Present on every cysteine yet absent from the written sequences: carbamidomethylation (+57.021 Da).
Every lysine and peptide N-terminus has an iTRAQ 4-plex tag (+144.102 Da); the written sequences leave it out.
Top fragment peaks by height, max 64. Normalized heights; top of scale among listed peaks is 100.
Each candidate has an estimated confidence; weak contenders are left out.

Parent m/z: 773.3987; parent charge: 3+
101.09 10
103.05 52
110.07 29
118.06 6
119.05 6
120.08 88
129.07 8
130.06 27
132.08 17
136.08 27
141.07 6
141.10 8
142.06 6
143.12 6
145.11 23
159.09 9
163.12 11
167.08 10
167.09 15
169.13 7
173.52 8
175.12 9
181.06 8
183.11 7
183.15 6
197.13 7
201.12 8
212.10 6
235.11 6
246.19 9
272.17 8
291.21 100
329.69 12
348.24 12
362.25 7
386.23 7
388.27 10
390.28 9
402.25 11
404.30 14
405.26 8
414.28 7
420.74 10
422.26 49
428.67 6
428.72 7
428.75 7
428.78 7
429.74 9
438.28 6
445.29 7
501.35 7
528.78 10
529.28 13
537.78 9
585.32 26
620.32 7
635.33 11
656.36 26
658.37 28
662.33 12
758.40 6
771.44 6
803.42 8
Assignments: 291.21: y1, 422.26: y2, 585.32: y3, 656.36: y4, 803.42: y5, 272.17: b3++, 658.37: b4, 329.69: b4++, 771.44: b5, 386.23: b5++, 429.74: b6++, 537.78: b8++, 758.40: b12++, 420.74: b6-H2O++, 528.78: b8-H2O++, 183.11: int. LS-H2O, 201.12: int. LS, 235.11: int. AY, 120.08: immonium F, 136.08: immonium Y, 145.11: tag ion, 529.28: b8-H2O++ 13C
Peptide: RLEDLSESIVNDFAYMK
Estimated probability: 0.99
Monoisotopic mass: 2317.1868 Da | Mass error: -5.4 ppm | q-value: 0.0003 | Source protein: Transmembrane emp24 domain-containing protein 10 (TMED10, P49755) | Measured neutral mass: 2317.174 Da

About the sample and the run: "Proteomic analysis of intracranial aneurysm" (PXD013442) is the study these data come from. This one is from Homo sapiens. The sample: material: brain vessel tissue; groups in itraq mix: control and three intracranial aneurysm subgroups (pooled). The proteins had been digested by trypsin. The instrument was LTQ Orbitrap, and the fragmentation method was HCD.